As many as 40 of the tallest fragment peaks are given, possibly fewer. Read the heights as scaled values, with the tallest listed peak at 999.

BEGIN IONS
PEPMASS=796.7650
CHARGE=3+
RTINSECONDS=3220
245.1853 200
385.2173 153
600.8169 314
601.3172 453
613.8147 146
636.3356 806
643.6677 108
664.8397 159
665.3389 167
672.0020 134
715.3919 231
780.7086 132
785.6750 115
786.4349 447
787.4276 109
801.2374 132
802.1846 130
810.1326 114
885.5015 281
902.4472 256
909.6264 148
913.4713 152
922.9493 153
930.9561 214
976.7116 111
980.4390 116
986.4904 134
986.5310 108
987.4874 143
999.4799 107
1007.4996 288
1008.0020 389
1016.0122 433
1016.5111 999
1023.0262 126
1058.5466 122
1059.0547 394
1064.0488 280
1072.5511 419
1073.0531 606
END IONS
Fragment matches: 245.1853 [y2], 715.3919 [b7], 786.4349 [b8], 885.5015 [b9], 600.8169 [b12²⁺], 636.3356 [b13²⁺], 664.8397 [b14²⁺], 902.4472 [b18²⁺], 930.9561 [b19²⁺], 987.4874 [b20²⁺], 1016.0122 [b21²⁺], 1072.5511 [b22²⁺], 1007.4996 [b21-NH3²⁺], 1064.0488 [b22-NH3²⁺], 601.3172 [b12²⁺+i], 665.3389 [b14²⁺+i], 1008.0020 [b21-NH3²⁺+i], 1016.5111 [b21²⁺+i], 1073.0531 [b22²⁺+i]
What it could be:
1. TGVKDLTAVSNNAGVDNFGLGLLL	0.90
Chemical formula: C105H174N28O35 | Backbone bonds with an ion: 11 of 23 | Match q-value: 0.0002 | Protein: Succinyl-CoA:3-ketoacid coenzyme A transferase 1, mitochondrial (Oxct1, Q9D0K2) | Taxon: Mus musculus | Order not shown by the fragments: T1-T7, S10-N12, V15-F18

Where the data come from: Sample origin: Mus musculus. Sample details: material: kidney; extract: endogenous peptide extract. The experiment did not involve protease digestion of the sample. MS instrument: timsTOF HT.